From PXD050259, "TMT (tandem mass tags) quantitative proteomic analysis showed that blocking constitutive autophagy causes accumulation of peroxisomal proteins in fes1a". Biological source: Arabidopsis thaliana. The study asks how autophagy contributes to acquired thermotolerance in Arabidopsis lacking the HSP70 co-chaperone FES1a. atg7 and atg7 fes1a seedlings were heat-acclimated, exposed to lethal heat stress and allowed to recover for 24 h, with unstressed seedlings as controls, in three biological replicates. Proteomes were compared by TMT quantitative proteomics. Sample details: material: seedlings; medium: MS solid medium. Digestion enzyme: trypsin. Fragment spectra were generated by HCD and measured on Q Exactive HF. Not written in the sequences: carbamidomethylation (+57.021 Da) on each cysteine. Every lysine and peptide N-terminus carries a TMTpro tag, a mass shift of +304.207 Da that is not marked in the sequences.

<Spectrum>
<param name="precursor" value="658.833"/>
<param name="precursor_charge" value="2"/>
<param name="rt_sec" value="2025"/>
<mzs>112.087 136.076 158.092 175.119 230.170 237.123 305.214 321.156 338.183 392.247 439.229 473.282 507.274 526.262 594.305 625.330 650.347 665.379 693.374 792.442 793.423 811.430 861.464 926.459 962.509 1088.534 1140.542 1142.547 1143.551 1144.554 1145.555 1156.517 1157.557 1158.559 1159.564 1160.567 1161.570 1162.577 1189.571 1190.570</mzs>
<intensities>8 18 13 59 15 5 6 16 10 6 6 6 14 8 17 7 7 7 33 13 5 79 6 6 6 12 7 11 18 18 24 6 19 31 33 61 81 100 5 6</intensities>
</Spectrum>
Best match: SYCENALR [75%]; else SDNPNFYR [10%]
More than one sequence is compatible with the scan.
Precursor neutral mass: 1315.651 Da
Peaks accounted for (top candidate): 112.087 (R-NH3 immonium) | 136.076 (Y immonium) | 158.092 (y1-NH3+) | 175.119 (y1+) | 305.214 (intact tag) | 392.247 (b1+) | 473.282 (y4+) | 1142.547 (b7+)